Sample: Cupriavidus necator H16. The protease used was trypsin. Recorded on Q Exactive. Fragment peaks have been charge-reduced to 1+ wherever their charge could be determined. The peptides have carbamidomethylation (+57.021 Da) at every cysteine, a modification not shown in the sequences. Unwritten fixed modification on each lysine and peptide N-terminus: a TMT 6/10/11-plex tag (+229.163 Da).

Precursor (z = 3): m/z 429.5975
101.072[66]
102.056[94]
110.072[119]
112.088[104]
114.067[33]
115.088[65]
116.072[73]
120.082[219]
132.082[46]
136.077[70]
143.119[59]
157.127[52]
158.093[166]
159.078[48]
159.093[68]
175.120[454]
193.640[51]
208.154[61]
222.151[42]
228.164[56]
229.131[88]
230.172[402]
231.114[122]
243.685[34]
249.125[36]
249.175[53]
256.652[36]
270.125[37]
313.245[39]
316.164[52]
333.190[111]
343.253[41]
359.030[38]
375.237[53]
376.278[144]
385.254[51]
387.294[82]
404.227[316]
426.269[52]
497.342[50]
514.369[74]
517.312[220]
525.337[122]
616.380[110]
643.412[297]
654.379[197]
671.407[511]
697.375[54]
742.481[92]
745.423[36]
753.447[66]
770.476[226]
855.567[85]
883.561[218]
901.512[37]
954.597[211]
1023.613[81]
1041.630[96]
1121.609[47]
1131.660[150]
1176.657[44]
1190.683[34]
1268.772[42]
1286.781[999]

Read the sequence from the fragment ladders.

The precursor at m/z 429.5975 with charge 3+ has a neutral mass of 1285.771 Da.

y series read C-terminus first; origin at water plus a proton (19.018):
y1 175.120: +156.102 = R
y3 333.190: +158.070 = perhaps A + S, or G + T (order unknown)
y4 404.227: +71.037 = A
y5 517.312: +113.085 = L/I
y6 616.380: +99.068 = V
y7 745.423: +129.043 = E
y? 901.512: +156.089 = perhaps R, or G + V (order unknown)
Step from the last y ion to MH+: 385.27 = R with the terminal +229.16

b ladder (N-terminus first), start = proton (1.007):
b? 671.407: +670.400 = unidentified residues
b? 770.476: +99.069 = V
b? 883.561: +113.085 = L/I
b? 954.597: +71.036 = A
b? 1041.630: +87.033 = S
Last b ion to MH+ minus water: 227.14 = perhaps A + R, or L/I + N, or Q + V (order unknown)

The complement of y 175.120 lies 71.04 from b 1041.630: A

These singly charged ions give only part of the sequence: R{156.089}EVLASAR. Leu and Ile weigh the same, so both are written L.

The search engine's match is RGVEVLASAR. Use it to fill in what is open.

- GV: calculated 156.090, observed 156.089
Its calculated mass is 1285.767 Da, and the precursor gives 1285.771.

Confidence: 99%
Assigned peaks:
ion	m/z
precursor	1286.781
b4	671.407
y1	175.120
intact tag	230.172
y4	404.227
a4	643.412
b5	770.476
y5	517.312
b6	883.561
b7	954.597
b4-NH3	654.379
y1-NH3	158.093
b3-NH3	525.337
y3	333.190
y6	616.380
immonium R-NH3	112.088
b8	1041.630
immonium E	102.056
a5	742.481
y2-NH3	229.131
a6	855.567
b8-H2O	1023.613
a3	514.369
b5-NH3	753.447
b2-NH3	426.269
y3-NH3	316.164
b1++	193.640
internal-AS	159.078
b2++	222.151
y9	901.512
y7	745.423